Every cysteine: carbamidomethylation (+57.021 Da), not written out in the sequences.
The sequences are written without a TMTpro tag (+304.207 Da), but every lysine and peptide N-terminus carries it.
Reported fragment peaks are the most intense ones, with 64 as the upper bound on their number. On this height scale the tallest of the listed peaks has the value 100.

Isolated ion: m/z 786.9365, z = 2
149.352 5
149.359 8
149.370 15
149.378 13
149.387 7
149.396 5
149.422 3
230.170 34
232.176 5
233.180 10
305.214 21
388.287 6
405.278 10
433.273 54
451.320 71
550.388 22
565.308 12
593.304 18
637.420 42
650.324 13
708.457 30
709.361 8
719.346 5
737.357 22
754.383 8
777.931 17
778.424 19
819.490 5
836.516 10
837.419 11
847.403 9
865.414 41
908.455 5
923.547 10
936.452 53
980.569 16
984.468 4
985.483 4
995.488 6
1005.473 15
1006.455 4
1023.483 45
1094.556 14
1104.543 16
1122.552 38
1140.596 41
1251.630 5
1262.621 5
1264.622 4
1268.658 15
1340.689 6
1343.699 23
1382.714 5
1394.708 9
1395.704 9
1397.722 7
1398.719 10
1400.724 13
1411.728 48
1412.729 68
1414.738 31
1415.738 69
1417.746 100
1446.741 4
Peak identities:
451.32 → y1 +K
550.39 → y2 +V
637.42 → y3 +S
708.46 → y4 +A
836.52 → y5 +Q
923.55 → y6 +S
980.57 → y7 +G
1140.60 → y8 +C
433.27 → b1 +Q
593.30 → b2 +C
650.32 → b3 +G
737.36 → b4 +S
865.41 → b5 +Q
936.45 → b6 +A
1023.48 → b7 +S
1122.55 → b8 +V
819.49 → y5-NH3
719.35 → b4-H2O
847.40 → b5-H2O
1005.47 → b7-H2O
1006.46 → b7-NH3
1104.54 → b8-H2O
405.28 → a1
565.31 → a2
709.36 → a4
837.42 → a5
908.46 → a6
995.49 → a7
1094.56 → a8
777.93 → p-H2O++
778.42 → p-NH3++
305.21 → whole tag
Top candidate: QCGSQASVK, confident, 99%
Precursor mass error: -0.1 ppm
Intensity explained: 56%
Bond coverage: 8 of 8
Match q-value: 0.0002
Precursor neutral mass: 1571.858 Da
Order taken from the database: none

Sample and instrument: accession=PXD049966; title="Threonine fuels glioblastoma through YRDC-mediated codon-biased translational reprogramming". The origin of the sample is Homo sapiens. Sample details: strain: GSC456; material: glioblastoma stem cells; health: glioblastoma; fraction: 04. Digested with trypsin. Spectra from Orbitrap Fusion Lumos, fragmentation method HCD.